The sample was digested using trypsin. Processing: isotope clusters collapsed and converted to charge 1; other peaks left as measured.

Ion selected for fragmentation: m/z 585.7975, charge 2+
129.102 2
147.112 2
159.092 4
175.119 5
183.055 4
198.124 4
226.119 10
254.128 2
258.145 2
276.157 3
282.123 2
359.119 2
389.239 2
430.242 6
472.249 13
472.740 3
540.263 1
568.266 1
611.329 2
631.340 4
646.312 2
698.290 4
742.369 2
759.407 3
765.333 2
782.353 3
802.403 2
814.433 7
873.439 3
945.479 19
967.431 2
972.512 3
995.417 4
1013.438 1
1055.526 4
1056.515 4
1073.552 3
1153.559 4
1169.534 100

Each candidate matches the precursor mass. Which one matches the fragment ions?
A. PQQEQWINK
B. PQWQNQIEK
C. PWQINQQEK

The answer is PQWQNQIEK, option B. Matched b and y fragment ions: 4 for A, 10 for B and 5 for C.

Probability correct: 0.99
Explained peaks: 129.102 y1-H2O; 147.112 y1; 159.092 Imm-W; 198.124 a2; 226.119 b2; 258.145 y2-H2O; 276.157 y2; 389.239 y3; 540.263 b4; 631.340 y5; 742.369 y6-NH3; 759.407 y6; 765.333 b6-NH3; 782.353 b6; 945.479 y7; 1055.526 y8-H2O; 1056.515 y8-NH3; 1073.552 y8